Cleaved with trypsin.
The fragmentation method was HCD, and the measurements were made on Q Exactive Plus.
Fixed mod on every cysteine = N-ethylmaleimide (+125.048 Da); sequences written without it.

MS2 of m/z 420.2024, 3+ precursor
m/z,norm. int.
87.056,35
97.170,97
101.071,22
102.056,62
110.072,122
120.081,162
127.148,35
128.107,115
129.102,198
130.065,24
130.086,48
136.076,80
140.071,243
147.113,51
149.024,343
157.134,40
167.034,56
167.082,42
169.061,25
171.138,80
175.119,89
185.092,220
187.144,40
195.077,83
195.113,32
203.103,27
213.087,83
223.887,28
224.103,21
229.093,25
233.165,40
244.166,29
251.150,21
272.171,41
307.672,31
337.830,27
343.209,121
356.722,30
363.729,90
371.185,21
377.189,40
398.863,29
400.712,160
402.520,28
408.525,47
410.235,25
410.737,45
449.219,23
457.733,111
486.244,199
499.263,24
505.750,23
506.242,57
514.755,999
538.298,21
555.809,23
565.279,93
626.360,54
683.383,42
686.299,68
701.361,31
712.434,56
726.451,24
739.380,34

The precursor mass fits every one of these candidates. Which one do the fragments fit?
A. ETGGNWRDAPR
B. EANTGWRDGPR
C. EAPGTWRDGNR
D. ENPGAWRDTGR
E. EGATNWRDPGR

Answer: A (ETGGNWRDAPR). b and y ions with a match: 9 for A, 3 for B, 2 for C, 2 for D and 2 for E.

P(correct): 0.99
Fragment ions: 175.119 y1, 272.171 y2, 343.209 y3, 307.672 y5++, 400.712 y6++, 457.733 y7++, 486.244 y8++, 514.755 y9++, 565.279 y10++, 377.189 y10+++, 449.219 y7-NH3++, 505.750 y9-H2O++, 506.242 y9-NH3++, 213.087 b2-H2O, 102.056 a1, 203.103 a2, 229.093 int GGN, 87.056 immonium N